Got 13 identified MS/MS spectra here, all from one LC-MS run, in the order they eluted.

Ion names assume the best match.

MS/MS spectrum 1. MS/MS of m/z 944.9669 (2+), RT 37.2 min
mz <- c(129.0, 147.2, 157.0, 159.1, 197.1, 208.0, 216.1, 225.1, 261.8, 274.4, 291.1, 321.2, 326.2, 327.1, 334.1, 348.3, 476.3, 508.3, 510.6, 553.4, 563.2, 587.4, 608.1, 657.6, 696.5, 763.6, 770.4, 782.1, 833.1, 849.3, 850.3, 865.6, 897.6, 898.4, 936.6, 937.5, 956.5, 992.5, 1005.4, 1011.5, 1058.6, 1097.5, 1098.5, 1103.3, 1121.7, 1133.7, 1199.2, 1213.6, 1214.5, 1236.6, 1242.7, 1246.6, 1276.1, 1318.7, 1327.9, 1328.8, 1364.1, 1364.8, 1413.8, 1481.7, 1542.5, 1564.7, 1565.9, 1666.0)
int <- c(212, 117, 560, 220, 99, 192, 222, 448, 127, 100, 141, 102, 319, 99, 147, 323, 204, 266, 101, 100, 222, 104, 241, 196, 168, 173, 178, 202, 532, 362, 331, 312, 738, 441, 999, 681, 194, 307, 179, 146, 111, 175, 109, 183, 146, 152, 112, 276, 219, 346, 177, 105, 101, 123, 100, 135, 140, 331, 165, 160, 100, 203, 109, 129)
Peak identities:
ion	m/z
y16^2	833.1
b2	225.1
y4	348.3
b3	326.2
b11	1213.6
b5-H2O	508.3
y6	563.2
y2-H2O	216.1
b11 M+1	1214.5
y5	476.3
b13	1413.8
b9	1011.5
y3	291.1
y1	147.2
a2	197.1
Interpretation: SHTSLKDELSDISQGGSK
Assignment confidence: almost certain, 99%
Mass error: +1.0 ppm; Explained intensity: 25%

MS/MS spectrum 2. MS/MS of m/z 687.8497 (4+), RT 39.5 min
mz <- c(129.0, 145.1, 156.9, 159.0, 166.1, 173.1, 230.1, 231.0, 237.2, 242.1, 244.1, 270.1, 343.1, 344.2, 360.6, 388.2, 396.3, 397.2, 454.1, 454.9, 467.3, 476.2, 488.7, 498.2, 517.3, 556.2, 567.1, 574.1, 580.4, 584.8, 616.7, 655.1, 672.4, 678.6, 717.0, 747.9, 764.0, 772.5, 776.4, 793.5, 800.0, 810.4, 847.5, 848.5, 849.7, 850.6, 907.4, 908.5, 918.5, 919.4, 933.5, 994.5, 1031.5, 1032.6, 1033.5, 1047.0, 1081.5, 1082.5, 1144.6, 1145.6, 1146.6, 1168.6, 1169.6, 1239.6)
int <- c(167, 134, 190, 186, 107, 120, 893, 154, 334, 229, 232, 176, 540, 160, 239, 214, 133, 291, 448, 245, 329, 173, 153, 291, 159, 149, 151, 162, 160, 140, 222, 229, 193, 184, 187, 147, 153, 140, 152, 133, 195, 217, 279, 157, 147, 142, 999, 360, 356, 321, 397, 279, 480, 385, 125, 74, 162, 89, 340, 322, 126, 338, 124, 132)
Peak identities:
ion	m/z
y9	907.4
y9^2	454.1
b10-H2O	933.5
y9 M+1	908.5
y12	1168.6
b2	237.2
b8^2	397.2
y10	994.5
y2	244.1
y8	810.4
b10^2	476.2
y11	1081.5
y16^2	764.0
y12^2	584.8
b8	793.5
y13	1239.6
y12 M+1	1169.6
y3^2	173.1
y11 M+1	1082.5
Interpretation: VHPGTSITASVTASSLASSSPPSGHSTPK
Assignment confidence: almost certain, 99%
Mass error: -1.1 ppm; Explained intensity: 33%

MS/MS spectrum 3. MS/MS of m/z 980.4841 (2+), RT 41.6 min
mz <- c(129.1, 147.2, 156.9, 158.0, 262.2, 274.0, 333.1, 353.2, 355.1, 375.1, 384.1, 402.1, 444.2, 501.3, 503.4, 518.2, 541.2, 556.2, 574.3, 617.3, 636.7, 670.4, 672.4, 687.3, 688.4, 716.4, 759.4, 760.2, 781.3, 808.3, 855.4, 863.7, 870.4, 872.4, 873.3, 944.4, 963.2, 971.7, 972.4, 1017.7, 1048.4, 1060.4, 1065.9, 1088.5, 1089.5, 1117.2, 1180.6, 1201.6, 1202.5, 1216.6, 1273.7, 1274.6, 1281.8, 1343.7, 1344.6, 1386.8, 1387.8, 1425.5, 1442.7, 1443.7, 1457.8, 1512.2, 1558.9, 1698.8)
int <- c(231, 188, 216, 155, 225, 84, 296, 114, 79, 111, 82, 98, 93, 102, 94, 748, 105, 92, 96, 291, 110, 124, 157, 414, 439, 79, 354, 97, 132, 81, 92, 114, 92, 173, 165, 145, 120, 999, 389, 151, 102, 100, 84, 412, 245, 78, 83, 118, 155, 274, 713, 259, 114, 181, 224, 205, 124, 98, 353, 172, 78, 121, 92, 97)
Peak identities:
ion	m/z
p-H2O^2	971.7
y5	518.2
y13	1273.7
y7	688.4
b7	687.3
y11	1088.5
p-NH3^2	972.4
y8	759.4
b15	1442.7
y3	333.1
y6	617.3
y12	1216.6
y13 M+1	1274.6
y11 M+1	1089.5
y1-H2O	129.1
y2	262.2
y14	1386.8
y1	147.2
b14	1343.7
b9	872.4
b15 M+1	1443.7
b14^2	672.4
y14 M+1	1387.8
b7-NH3 or y7-H2O	670.4
b12	1201.6
y5-NH3	501.3
b4	402.1
b18	1698.8
y8 M+1	760.2
b6	574.3
y4-NH3	444.2
b9-NH3	855.4
y9-H2O	870.4
b6-H2O	556.2
y16	1558.9
b4-H2O	384.1
a8	716.4
y15	1457.8
Interpretation: KSGETALGQAEEAAVGQADK
Assignment confidence: almost certain, 99%
Mass error: -0.4 ppm; Explained intensity: 75%

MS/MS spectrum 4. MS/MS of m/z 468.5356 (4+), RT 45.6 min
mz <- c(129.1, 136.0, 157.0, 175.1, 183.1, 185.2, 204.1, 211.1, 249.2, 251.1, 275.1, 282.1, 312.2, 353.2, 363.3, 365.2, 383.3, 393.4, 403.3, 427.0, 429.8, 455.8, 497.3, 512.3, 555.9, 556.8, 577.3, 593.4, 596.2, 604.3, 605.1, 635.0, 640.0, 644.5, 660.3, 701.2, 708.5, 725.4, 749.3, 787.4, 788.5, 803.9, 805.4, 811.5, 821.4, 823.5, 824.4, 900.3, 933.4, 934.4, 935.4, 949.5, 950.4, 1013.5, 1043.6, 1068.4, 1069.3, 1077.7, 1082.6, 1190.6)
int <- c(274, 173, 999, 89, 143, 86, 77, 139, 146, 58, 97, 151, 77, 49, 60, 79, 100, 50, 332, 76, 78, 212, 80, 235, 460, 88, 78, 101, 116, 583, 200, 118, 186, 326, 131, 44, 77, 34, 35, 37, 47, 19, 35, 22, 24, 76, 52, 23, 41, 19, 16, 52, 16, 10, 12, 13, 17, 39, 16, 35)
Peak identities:
ion	m/z
y1-H2O or b3^2	157.0
y11^2	604.3
y10^2	555.9
y11^3	403.3
y9^2	512.3
y8^2	455.8
y12^2	640.0
b6	593.4
b4	383.3
y1	175.1
y14^3	497.3
b3	312.2
y6-NH3	708.5
y6^2	363.3
y6	725.4
Interpretation: TPLAPLAPSLGKPSRIPR
Assignment confidence: almost certain, 99%
Mass error: -1.0 ppm; Explained intensity: 51%

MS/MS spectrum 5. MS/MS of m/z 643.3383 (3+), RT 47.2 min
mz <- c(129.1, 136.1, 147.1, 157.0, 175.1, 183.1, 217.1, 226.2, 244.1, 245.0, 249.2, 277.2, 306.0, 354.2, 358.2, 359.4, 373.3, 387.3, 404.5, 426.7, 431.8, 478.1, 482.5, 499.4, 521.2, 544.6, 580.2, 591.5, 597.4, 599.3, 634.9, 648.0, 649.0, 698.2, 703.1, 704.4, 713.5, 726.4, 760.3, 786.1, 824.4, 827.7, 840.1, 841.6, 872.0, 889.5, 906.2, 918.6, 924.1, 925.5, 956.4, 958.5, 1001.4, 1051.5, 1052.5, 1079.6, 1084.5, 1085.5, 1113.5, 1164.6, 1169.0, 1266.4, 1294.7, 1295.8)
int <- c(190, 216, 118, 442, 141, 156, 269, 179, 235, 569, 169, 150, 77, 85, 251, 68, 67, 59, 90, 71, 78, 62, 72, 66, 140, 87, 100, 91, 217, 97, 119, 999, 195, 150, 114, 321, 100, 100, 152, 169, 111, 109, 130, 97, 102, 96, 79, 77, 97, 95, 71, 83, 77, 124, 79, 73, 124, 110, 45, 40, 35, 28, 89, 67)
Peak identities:
ion	m/z
y11^2	648.0
b2	245.0
y12^2	704.4
a2	217.1
b3	358.2
y2	244.1
y5	597.4
immonium Y	136.1
y1-H2O	129.1
y2-H2O	226.2
y13^2	786.1
b4	521.2
y9	1084.5
y1	147.1
y7-NH3	824.4
y10^2	599.3
y11	1294.7
b9^2	544.6
y3-H2O	354.2
y8	956.4
y11 M+1	1295.8
Interpretation: DEIYIPLQDEDPKKPK
Assignment confidence: almost certain, 99%
Mass error: -0.4 ppm; Explained intensity: 51%

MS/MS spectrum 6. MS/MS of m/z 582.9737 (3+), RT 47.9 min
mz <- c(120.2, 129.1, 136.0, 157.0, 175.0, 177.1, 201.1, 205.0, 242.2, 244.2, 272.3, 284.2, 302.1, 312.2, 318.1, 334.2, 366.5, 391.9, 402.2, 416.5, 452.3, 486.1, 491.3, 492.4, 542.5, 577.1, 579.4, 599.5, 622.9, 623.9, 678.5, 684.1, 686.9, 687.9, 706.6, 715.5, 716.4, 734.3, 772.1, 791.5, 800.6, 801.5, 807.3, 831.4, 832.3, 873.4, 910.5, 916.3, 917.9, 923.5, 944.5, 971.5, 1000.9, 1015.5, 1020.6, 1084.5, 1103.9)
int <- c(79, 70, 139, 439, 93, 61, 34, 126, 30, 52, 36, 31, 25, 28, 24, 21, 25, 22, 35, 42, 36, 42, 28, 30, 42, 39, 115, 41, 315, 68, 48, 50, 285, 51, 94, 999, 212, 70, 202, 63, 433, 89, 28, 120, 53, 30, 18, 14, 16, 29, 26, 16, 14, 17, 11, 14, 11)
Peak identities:
ion	m/z
y14^2	715.5
y1-H2O	157.0
y16^2	800.6
y12^2	622.9
y13^2	686.9
y15^2	772.1
b2	205.0
y8	831.4
y11^2 or b12^2	579.4
y14-H2O^2	706.6
y1	175.0
y7	734.3
a2	177.1
y8 M+1	832.3
b5-NH3	486.1
y8^2	416.5
p-H2O^3	577.1
b8^2	402.2
y4	491.3
y9	944.5
b3	318.1
Interpretation: FGLGQSGRIPGSVNAMR
Assignment confidence: almost certain, 99%
Mass error: -0.1 ppm; Explained intensity: 70%

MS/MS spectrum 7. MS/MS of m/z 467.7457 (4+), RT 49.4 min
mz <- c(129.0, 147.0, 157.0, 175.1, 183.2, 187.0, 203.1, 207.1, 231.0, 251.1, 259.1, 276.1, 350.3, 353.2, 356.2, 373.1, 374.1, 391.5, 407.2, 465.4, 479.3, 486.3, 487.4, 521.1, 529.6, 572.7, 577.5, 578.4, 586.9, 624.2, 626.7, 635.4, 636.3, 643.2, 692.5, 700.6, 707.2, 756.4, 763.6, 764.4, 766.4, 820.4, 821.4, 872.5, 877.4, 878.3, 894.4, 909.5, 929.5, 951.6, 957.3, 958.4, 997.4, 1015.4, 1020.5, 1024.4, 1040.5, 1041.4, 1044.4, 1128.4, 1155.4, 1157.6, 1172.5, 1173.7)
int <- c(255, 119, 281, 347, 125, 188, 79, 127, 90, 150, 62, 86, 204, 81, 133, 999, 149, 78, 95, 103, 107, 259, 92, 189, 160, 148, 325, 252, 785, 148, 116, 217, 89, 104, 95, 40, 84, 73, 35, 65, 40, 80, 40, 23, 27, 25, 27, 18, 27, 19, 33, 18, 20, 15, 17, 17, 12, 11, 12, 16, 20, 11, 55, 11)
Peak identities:
ion	m/z
y3	373.1
b9^2	586.9
y1	175.1
b9-H2O^2	577.5
y1-H2O	157.0
y4	486.3
b10^2	635.4
y9^3	350.3
y3^2	187.0
b8^2	529.6
a2	251.1
y3 M+1	374.1
y3-NH3	356.2
b10-NH3^2 or b10-H2O^2	626.7
b7^2	479.3
b3	407.2
y4 M+1	487.4
y2	276.1
b5	707.2
b6	820.4
b9^3	391.5
y2-NH3	259.1
b9	1172.5
b6 M+1	821.4
b7	957.3
y8-NH3	894.4
b7 M+1	958.4
Interpretation: MFQHYLHTNPLIPTR
Assignment confidence: almost certain, 99%
Mass error: -1.4 ppm; Explained intensity: 67%

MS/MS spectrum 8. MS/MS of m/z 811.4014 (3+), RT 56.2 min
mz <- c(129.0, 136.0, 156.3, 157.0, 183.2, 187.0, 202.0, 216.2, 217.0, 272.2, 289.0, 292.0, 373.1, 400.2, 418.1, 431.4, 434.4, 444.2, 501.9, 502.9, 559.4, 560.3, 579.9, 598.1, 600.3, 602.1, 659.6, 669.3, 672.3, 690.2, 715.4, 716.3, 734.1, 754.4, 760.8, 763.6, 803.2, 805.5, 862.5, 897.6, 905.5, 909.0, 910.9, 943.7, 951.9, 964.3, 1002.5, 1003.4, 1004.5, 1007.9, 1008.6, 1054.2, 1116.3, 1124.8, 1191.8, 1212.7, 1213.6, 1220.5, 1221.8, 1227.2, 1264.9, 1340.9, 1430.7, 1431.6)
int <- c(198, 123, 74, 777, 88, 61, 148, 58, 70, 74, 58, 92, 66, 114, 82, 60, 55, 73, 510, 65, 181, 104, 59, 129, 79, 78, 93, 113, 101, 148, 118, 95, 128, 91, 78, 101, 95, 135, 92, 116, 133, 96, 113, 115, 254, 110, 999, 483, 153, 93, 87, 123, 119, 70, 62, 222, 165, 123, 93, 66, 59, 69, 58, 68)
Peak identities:
ion	m/z
y9	1002.5
y1-H2O	157.0
y9^2	501.9
y9 M+1	1003.4
y17^2	951.9
y11	1212.7
y5	559.4
y11 M+1	1213.6
y6	690.2
b2	202.0
p-H2O^3	805.5
y8	905.5
b11	1220.5
y20^2	1116.3
b4-H2O	400.2
b9	964.3
y6-H2O or y18^3	672.3
b12^2	659.6
y18^2	1007.9
b4	418.1
b6-H2O	600.3
b3-NH3	272.2
y4-H2O	444.2
y12	1340.9
b13	1430.7
b3	289.0
Interpretation: SNSEISSQMKQPLPTNMPSISR
Assignment confidence: almost certain, 99%
Mass error: -0.5 ppm; Explained intensity: 61%

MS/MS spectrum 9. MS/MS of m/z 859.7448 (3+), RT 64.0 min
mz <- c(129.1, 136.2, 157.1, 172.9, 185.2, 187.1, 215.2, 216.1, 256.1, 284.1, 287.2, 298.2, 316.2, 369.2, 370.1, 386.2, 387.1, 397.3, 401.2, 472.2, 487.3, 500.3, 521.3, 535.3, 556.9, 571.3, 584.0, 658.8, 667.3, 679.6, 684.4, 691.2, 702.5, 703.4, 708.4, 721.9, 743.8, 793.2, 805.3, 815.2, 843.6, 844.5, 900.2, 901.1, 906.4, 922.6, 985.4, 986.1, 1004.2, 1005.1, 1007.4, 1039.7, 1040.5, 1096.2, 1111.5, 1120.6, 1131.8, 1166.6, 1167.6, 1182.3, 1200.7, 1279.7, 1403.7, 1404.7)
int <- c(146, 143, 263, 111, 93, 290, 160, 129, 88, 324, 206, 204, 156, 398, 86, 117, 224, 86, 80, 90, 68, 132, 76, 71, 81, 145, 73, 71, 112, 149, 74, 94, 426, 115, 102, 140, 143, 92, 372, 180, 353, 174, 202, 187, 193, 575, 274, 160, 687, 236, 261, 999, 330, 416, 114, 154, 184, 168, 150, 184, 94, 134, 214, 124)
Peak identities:
ion	m/z
y19^2	1039.7
y18^2	1004.2
y17^2	922.6
y20^2	1096.2
b4-H2O	369.2
a2	187.1
y1-H2O	157.1
b4	387.1
b3-H2O	298.2
y21^2	1131.8
y22^2	1182.3
y15^2	815.2
y11	1166.6
b2	215.2
b3	316.2
y11 M+1	1167.6
b6	571.3
immonium Y	136.2
y13^2	721.9
y12	1279.7
b5	500.3
y6	667.3
a5	472.2
b4-H2O M+1	370.1
y11^2	584.0
y5-NH3	487.3
Interpretation: DVTALAYSQDAYLKGNEAYSGNAR
Assignment confidence: almost certain, 99%
Mass error: -0.7 ppm; Explained intensity: 50%

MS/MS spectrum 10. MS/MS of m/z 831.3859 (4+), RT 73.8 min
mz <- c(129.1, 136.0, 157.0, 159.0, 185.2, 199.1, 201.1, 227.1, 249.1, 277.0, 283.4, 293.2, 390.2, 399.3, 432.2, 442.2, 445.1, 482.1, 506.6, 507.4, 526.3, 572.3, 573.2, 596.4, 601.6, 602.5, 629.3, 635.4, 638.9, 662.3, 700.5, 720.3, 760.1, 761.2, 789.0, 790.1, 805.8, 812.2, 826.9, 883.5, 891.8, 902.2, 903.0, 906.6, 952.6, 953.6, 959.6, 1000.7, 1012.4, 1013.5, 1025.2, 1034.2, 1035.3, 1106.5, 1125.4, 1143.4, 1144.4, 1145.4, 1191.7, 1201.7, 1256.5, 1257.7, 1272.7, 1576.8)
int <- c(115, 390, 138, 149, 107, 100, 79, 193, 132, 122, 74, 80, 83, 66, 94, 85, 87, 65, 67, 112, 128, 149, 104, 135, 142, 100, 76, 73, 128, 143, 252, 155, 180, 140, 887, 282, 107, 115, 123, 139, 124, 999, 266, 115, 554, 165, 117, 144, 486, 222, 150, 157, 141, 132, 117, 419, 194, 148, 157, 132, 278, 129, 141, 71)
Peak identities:
ion	m/z
y16^2	902.2
y14^2	789.0
y17^2	952.6
b8	1012.4
b9	1143.4
immonium Y	136.0
b10	1256.5
b8 M+1	1013.5
b9 M+1	1144.4
b2-NH3	227.1
y18^2	1034.2
b6	720.3
b9^2	572.3
y5	662.3
y16^3	601.6
b22-H2O^2	1272.7
b7	883.5
y9	1106.5
b10 M+1	1257.7
y14^3	526.3
p-H2O^4	826.9
b9-H2O	1125.4
a1	129.1
y3	432.2
b4-H2O or b7^2	442.2
y17^3	635.4
y14	1576.8
b8^2	506.6
Interpretation: RSESIFYEMLYTPEPNGMASEEVTEKER
Assignment confidence: highly likely, 90%
Mass error: -0.7 ppm; Explained intensity: 59%

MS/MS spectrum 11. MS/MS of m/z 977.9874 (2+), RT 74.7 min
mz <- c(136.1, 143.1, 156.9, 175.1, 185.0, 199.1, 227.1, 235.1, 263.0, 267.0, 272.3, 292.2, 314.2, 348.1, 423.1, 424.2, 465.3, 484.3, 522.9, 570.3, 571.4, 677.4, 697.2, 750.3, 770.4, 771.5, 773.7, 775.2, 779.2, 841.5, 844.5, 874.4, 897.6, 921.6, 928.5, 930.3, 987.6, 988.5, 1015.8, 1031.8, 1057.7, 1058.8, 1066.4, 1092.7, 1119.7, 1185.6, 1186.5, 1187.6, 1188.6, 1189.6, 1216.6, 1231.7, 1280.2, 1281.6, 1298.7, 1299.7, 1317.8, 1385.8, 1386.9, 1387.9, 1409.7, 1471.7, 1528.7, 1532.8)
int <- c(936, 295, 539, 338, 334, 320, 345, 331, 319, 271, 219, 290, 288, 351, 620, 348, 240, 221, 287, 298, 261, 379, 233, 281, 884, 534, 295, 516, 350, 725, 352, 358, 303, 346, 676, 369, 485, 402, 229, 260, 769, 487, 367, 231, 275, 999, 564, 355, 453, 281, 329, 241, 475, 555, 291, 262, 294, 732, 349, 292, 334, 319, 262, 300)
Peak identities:
ion	m/z
y12 or b10	1185.6
immonium Y	136.1
y8 or b6	770.4
y11	1057.7
y14	1385.8
y9	841.5
y10	928.5
b3	423.1
y11 M+1	1058.8
y14 M+1	1386.9
y1	175.1
y15	1532.8
b4	570.3
y13	1298.7
y3-NH3	314.2
y13 M+1	1299.7
Interpretation: MYQFSIQESAPIGTAVGR
Assignment confidence: almost certain, 99%
Mass error: -0.8 ppm; Explained intensity: 35%

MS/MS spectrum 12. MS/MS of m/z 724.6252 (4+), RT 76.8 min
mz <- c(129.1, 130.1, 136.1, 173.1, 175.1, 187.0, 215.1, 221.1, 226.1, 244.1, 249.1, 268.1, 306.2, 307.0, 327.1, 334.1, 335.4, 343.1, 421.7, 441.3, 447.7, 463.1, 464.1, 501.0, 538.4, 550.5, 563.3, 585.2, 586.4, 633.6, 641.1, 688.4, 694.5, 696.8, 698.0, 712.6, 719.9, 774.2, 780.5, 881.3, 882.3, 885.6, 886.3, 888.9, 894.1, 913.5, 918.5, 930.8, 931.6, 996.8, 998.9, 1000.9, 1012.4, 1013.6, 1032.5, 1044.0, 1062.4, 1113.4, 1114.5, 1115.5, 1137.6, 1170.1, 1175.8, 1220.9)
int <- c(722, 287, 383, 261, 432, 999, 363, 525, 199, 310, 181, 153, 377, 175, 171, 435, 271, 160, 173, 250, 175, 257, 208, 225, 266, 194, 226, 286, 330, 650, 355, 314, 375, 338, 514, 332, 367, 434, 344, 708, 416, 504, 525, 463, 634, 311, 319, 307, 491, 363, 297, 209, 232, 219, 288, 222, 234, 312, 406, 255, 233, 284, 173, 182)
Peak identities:
ion	m/z
a2	187.0
y16^2	881.3
b16^2 or b8-H2O	886.3
y1	175.1
b2	215.1
y18^2	996.8
y8	913.5
y17^2	930.8
y5	585.2
y21^2	1170.1
b4-NH3	441.3
y19^2	1062.4
y9	1012.4
y10^2	563.3
Interpretation: TLDQVTDMMVANSHNLIVTVKPANQR
Assignment confidence: highly likely, 90%
Mass error: -0.9 ppm; Explained intensity: 26%

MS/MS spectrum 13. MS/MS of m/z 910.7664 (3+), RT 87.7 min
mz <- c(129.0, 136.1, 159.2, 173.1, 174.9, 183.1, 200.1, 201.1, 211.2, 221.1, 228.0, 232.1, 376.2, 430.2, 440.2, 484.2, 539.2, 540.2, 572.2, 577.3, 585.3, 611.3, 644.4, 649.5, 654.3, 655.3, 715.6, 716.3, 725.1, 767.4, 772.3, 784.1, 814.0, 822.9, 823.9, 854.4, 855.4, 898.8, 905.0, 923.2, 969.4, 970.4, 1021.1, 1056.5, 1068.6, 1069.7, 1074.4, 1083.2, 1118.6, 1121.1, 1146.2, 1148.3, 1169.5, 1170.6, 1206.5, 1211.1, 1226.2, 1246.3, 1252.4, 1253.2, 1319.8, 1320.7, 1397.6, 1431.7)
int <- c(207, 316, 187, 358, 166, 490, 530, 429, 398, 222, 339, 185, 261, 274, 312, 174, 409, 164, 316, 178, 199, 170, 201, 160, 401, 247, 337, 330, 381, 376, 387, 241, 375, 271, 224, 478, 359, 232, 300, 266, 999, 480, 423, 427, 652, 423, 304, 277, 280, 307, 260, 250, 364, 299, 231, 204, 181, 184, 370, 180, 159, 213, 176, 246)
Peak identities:
ion	m/z
y9	969.4
y10	1068.6
a2	200.1
y9 M+1	970.4
y8	854.4
y10 M+1	1069.7
y18^2	1021.1
y5	539.2
y6	654.3
b12^2	725.1
y7	767.4
y22^2	1252.4
y11	1169.5
b2	228.0
immonium Y	136.1
y4	440.2
y20^2	1121.1
p-H2O^3	905.0
y11 M+1	1170.6
b14-H2O^2	822.9
b20^2	1146.2
y4^2	221.1
y11^2	585.3
y2	232.1
b5	577.3
y13	1397.6
y5 M+1	540.2
Interpretation: QVFDSLHMDPYDLTVDSLDVHAGR
Assignment confidence: almost certain, 99%
Mass error: +0.7 ppm; Explained intensity: 50%

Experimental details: Taxon: Mus musculus. Recorded for this sample: strain: Swiss; material: brain synaptic membrane fraction; time: postnatal day 15. The peptides come from proteins digested with trypsin. Instrument: Orbitrap Fusion, HCD. Fragment masses are of low resolution, good to about 0.5 m/z.